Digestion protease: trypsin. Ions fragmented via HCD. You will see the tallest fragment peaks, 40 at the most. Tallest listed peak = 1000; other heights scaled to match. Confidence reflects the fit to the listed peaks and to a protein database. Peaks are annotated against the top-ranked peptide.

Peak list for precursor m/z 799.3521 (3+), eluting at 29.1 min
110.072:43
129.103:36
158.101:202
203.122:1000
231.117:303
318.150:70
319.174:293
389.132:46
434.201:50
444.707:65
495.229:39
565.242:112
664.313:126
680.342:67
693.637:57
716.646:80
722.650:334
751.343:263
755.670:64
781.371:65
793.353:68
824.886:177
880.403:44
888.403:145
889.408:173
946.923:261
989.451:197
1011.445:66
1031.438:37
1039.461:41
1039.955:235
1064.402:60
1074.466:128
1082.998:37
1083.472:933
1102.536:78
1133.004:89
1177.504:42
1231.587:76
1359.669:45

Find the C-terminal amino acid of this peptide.
Arginine [R].

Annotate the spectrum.
110.07 (immonium H); 203.12 (a2); 231.12 (b2); 318.15 (b3); 319.17 (y3); 389.13 (int(SGQ[+0.9840]D)); 434.20 (y4); 444.71 (y8^2); 495.23 (y9^2); 565.24 (y5); 664.31 (y6); 680.34 (y12^2); 693.64 (y19^3); 722.65 (y20^3); 751.34 (y7); 755.67 (y21^3); 781.37 (y14^2); 793.35 (precursor-H2O^3); 824.89 (y15^2); 880.40 (y16-H2O^2); 888.40 (y8); 889.41 (y16^2); 946.92 (y17^2); 989.45 (y9); 1011.45 (y18^2); 1031.44 (y19-NH3^2); 1039.96 (y19^2); 1074.47 (y20-H2O^2); 1083.47 (y20^2); 1102.54 (y10); 1133.00 (y21^2); 1231.59 (y11); 1359.67 (y12)

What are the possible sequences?
* MVSGQ[+0.9840]DESSDKEITHSVMDSGR (99%)